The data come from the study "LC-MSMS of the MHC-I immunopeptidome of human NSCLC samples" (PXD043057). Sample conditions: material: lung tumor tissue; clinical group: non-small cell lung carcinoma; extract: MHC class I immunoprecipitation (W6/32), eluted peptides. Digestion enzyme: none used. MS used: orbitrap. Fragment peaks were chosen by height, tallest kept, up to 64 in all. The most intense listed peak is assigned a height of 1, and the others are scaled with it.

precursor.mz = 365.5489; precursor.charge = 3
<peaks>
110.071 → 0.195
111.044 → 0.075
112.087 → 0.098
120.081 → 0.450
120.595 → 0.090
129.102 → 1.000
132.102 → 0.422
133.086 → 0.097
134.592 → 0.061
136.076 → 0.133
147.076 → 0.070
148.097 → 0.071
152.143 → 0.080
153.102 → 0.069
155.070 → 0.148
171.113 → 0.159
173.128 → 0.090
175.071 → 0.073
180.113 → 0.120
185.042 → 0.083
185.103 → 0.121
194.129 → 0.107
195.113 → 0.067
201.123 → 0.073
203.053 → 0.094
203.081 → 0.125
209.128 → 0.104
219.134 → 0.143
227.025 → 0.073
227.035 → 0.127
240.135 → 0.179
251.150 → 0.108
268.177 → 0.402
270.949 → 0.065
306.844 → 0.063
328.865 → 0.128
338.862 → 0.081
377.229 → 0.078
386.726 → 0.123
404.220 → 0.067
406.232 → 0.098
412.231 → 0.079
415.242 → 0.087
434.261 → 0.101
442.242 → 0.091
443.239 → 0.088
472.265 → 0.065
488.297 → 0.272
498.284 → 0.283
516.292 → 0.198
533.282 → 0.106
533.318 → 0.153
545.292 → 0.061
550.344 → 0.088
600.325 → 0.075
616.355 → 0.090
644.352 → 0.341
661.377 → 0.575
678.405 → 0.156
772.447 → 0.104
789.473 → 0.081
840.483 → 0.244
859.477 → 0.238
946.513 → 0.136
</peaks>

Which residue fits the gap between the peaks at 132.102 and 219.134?
The interval measures 87.032 and matches serine (S), residue mass 87.032.

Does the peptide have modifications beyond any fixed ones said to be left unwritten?
No modification to report.

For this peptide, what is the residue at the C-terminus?
Leucine or isoleucine, written L/I.

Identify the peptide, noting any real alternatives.
1. KRFTQKSSL: firm

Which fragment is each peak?
imm R-NH3 (112.087), imm F (120.081), y1 (132.102), b2-NH3²⁺ (134.592), y2-H2O (201.123), y2 (219.134), b2-NH3 (268.177), b6-NH3²⁺ (386.726), b3-NH3 (415.242), y4 (434.261), b4-NH3 (516.292), int RFTQ (533.282), b4 (533.318), y5-NH3 (545.292), b5-NH3 (644.352), b5 (661.377), b6-NH3 (772.447), b6 (789.473), b7-NH3 (859.477), b8-NH3 (946.513)

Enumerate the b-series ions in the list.
b4, b5 and b6.

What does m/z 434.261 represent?
Ion: y4. m/z: 434.261. Corresponds to the last 4 residues (KSSL), charge 1+.

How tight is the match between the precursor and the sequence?
The calculated value is m/z 365.5487, and the resulting error is +0.4 ppm.